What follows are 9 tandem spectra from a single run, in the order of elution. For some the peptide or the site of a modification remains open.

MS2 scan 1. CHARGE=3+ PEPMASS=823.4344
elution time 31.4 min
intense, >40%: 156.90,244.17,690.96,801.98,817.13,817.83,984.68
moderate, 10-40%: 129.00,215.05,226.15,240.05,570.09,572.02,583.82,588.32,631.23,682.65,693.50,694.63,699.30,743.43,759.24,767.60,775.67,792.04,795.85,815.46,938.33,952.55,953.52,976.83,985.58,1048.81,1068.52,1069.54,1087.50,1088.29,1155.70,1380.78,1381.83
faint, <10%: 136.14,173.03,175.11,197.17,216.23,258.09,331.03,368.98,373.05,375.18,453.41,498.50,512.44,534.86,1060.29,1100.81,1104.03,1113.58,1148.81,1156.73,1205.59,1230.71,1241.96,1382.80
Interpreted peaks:
244.17  y2
331.03  y3
631.23  y7
759.24  y8
1068.52  y11
534.86  y11++
1155.70  y12
1380.78  y14
690.96  y14++
984.68  y19++
1048.81  y20++
1113.58  y21++
373.05  b6++
1087.50  b9
129.00  y1-H2O
226.15  y2-H2O
1060.29  b20-H2O++
215.05  a2
817.13  precursor-H2O+++
1069.54  y11 isotope
1156.73  y12 isotope
1381.83  y14 isotope
Shortlist:
  ELEKPM(ox)QSKPQSPVIQATAGSPK selected as M+1 (98%)
Modified residues: oxidation on M6 | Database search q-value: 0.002 | Protein: Brefeldin A-inhibited guanine nucleotide-exchange protein 2 (Arfgef2, A2A5R2) | Protein positions: 207-229 | Organism: Mus musculus

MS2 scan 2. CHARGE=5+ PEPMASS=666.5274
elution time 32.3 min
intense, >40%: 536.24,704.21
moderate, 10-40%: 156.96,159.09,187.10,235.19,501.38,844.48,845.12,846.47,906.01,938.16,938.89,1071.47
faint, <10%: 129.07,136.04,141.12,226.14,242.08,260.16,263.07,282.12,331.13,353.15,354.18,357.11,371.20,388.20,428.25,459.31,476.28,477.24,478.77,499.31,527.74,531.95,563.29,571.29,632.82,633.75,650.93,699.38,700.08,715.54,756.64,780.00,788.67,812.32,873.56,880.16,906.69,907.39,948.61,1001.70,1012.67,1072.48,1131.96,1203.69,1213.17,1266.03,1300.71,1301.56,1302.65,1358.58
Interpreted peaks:
388.20  y4
459.31  y5
1001.70  y10
501.38  y10++
1203.69  y12
1300.71  y13
650.93  y13++
780.00  y15++
880.16  y17++
632.82  y18+++
788.67  y22+++
812.32  y23+++
844.48  y24+++
873.56  y25+++
906.01  y26+++
938.16  y27+++
187.10  b2
129.07  y1-H2O
428.25  b5-H2O
499.31  b6-H2O
159.09  a2
260.16  a3
1301.56  y13 isotope
Shortlist:
  SVTSAAPPSPATTHQHSLEEPSN(deam)GIRESAPSGK (95%)
Modified residues: deamidation on N23 | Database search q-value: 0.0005 | Protein: A-kinase anchor protein 5 (Akap5, D3YVF0) | Protein positions: 254-286 | Organism: Mus musculus

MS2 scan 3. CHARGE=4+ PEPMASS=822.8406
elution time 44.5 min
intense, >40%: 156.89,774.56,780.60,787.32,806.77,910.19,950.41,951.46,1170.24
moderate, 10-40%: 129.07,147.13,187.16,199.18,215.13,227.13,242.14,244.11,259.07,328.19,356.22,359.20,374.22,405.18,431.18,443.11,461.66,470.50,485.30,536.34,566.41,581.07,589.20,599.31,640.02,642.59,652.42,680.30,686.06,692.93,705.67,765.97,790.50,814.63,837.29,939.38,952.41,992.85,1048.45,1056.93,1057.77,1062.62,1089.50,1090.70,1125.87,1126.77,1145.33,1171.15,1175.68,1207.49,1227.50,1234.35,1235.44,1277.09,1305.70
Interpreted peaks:
405.18  y3
536.34  y4
680.30  y6
939.38  y9
992.85  y18++
1056.93  y19++
1170.24  y21++
780.60  y21+++
837.29  b7
950.41  b8
1090.70  b18++
1125.87  b19++
1175.68  b20++
259.07  y2-NH3
951.46  b8 isotope
Shortlist:
  MERMDSSLPEEEEDEDKEAVN(deam)GSGSMETR (80%)

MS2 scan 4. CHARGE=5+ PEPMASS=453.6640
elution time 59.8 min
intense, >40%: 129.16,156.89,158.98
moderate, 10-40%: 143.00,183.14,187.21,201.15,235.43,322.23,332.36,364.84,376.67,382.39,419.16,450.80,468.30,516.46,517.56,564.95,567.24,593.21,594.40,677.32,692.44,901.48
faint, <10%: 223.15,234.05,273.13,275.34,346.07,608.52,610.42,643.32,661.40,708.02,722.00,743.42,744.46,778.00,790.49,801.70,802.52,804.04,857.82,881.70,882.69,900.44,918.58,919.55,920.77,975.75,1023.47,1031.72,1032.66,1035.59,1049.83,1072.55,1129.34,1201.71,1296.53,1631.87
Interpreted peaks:
419.16  y4
661.40  y6
790.49  y7
516.46  y9++
564.95  y10++
158.98  b2
593.21  b6
692.44  b7
468.30  b9++
517.56  b10++
567.24  b11++
643.32  y6-H2O
900.44  y8-H2O
901.48  y8-NH3
882.69  y16-H2O++
802.52  b8-H2O
Shortlist:
  ASLAHLVKDVVPLQEELSGKK selected as M+3 (98%)
Modified residues: none | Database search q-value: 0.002 | Protein: FYVE and coiled-coil domain-containing protein 1 (Fyco1, Q8VDC1) | Protein positions: 434-454 | Organism: Mus musculus

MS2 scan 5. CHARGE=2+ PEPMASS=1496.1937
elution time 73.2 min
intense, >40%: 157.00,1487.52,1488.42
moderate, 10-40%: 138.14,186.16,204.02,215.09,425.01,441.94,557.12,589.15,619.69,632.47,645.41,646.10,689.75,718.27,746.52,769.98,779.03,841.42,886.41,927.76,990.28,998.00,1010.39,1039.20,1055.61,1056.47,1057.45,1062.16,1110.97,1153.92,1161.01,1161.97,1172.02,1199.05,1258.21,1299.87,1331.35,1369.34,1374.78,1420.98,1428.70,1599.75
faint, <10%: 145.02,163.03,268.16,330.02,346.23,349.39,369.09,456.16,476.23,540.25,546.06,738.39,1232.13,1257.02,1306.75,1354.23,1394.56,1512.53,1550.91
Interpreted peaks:
645.41  y5
746.52  y6
1299.87  y10
1428.70  y11
779.03  y12++
718.27  b13++ or b6-NH3
Shortlist:
  QDSQFEFKGPQAAQEQDFYTVELER selected as M+1 (80%)
  QDSQFEFKGPQ(deam)AAQEQDFYTVELER (5%)
Deamidation and a 13C precursor both add about 1 Da.
Protein: Membrane-associated guanylate kinase, WW and PDZ domain-containing protein 1 (Magi1, Q6RHR9) | Protein positions: 1113-1137 | Organism: Mus musculus

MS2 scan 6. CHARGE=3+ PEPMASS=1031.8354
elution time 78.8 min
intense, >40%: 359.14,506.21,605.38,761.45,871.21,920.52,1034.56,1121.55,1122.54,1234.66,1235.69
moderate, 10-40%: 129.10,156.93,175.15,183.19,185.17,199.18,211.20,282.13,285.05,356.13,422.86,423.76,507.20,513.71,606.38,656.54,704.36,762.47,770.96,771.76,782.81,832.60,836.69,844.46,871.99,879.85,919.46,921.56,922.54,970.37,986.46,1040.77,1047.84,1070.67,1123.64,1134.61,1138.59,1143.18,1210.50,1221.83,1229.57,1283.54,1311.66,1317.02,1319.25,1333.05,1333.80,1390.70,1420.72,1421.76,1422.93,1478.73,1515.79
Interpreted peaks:
175.15  y1
359.14  y3
506.21  y4
605.38  y5
704.36  y6
761.45  y7
832.60  y8
919.46  y9
1034.56  y10
1121.55  y11
1234.66  y12
1333.80  y13
1420.72  y14
1319.25  y26++
1138.59  b12
770.96  b17++
836.69  b18++
986.46  b21++
129.10  a2
879.85  b19++ or y26+++
920.52  b20-H2O++ or b10-H2O
507.20  y4 isotope
606.38  y5 isotope
762.47  y7 isotope
1122.54  y11 isotope
1235.69  y12 isotope
1421.76  y14 isotope
Shortlist:
  GVGVAAQMSHLSGSSGNMSVLSDSAGVVFPSR selected as M+2 (95%)
Modified residues: none | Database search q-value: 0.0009 | Protein: NHS-like protein 1 (Nhsl1, Q8CAF4) | Protein positions: 288-319 | Organism: Mus musculus

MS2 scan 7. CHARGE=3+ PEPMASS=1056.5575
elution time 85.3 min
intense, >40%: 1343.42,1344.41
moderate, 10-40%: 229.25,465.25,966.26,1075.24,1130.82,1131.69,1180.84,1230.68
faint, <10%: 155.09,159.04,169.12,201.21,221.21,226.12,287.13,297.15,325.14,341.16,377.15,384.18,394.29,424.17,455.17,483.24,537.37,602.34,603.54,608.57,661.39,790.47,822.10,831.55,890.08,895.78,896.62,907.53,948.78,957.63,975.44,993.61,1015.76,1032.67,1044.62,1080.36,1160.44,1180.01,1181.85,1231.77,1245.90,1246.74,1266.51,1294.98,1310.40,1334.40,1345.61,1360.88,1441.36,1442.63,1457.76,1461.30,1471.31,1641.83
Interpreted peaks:
602.34  y6
790.47  y8
1160.44  y12
1457.76  y15
1641.83  y17
1075.24  y22++
1230.68  y25++
1294.98  y27++
1343.42  y28++
895.78  y28+++
1441.36  y30++
159.04  b2
287.13  b4
384.18  b5
483.24  b6
966.26  y20-H2O++
465.25  b6-H2O
455.17  a6
1180.84  b26-H2O++ or y24++
Shortlist:
  ASAGPVPGAVVIAEGLHPSLPSPTGN(deam)STPLGTSK (90%)
Modified residues: deamidation on N26 | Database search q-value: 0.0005 | Protein: TBC1 domain family member 10B (Tbc1d10b, Q8BHL3) | Protein positions: 672-705 | Organism: Mus musculus

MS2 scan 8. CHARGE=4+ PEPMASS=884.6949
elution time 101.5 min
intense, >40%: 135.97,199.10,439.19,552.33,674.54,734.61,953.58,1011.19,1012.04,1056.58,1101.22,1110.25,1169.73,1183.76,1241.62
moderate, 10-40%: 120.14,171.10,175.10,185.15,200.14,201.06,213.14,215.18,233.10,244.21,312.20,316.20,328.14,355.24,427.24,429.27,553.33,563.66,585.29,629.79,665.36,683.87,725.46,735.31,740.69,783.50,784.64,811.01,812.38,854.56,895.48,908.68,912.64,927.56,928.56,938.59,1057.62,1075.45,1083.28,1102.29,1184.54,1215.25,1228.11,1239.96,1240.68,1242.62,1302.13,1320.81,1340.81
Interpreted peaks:
175.10  y1
439.19  y3
552.33  y4
665.36  y5
812.38  y6
927.56  y7
1056.58  y8
1169.73  y9
585.29  y9++
811.01  b14++
854.56  b15++
953.58  b17++
1011.19  b18++
674.54  b18+++
1110.25  b20++
740.69  b20+++
1183.76  b21++
1239.96  b22++
908.68  b24+++
1101.22  b20-H2O++
120.14  imm(F)
135.97  imm(Y)
553.33  y4 isotope
928.56  y7 isotope
1057.62  y8 isotope
Shortlist:
  GTSERLTMHLVEEHSVVDPTFIEDFLLTYR selected as M+1 (90%)
Modified residues: none | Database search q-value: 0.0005 | Protein: Rap guanine nucleotide exchange factor 2 (Rapgef2, Q8CHG7) | Protein positions: 274-303 | Organism: Mus musculus

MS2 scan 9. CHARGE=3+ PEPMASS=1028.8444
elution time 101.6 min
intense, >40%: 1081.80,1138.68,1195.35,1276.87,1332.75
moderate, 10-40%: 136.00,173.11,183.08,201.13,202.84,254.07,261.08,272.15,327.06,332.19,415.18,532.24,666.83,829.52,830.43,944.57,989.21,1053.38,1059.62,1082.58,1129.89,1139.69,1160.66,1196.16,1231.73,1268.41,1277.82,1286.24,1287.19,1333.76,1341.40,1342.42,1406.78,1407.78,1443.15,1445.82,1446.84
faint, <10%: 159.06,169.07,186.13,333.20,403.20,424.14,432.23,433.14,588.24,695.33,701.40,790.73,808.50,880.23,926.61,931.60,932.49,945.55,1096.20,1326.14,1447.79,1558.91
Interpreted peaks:
432.23  y3
701.40  y5
829.52  y7
944.57  y8
1059.62  y9
1160.66  y10
1231.73  y11
1332.75  y12
666.83  y12++
1445.82  y13
1558.91  y14
880.23  y16++
931.60  y17++
989.21  y18++
1053.38  y19++
1081.80  y20++
1138.68  y21++
1195.35  y22++
1276.87  y23++
1341.40  y24++
1406.78  y25++
201.13  b2
272.15  b3
403.20  b4
532.24  b5
695.33  b6
808.50  b7
926.61  y8-H2O
183.08  b2-H2O
173.11  a2
136.00  imm(Y)
159.06  imm(W)
830.43  y7 isotope
945.55  y8 isotope
1333.76  y12 isotope
1446.84  y13 isotope
Shortlist:
  VTAMEYLNGQDCSLLLTATDDGAIRVWK selected as M+1 (98%)
Modified residues: none | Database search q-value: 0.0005 | Protein: Regulatory-associated protein of mTOR (Rptor, Q8K4Q0) | Protein positions: 1070-1097 | Organism: Mus musculus

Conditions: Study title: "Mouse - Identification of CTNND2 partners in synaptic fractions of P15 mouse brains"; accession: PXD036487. The sample originates from Mus musculus. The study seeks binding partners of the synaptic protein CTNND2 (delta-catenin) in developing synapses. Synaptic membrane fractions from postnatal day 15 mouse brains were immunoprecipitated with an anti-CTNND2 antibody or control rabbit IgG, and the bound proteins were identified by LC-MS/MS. Sample conditions: strain: Swiss; material: brain synaptic membrane fraction; time: postnatal day 15. The enzyme used for digestion was trypsin. Fragment spectra were generated by HCD and measured on Orbitrap Fusion. MS2 resolution: low (0.5 m/z tolerance).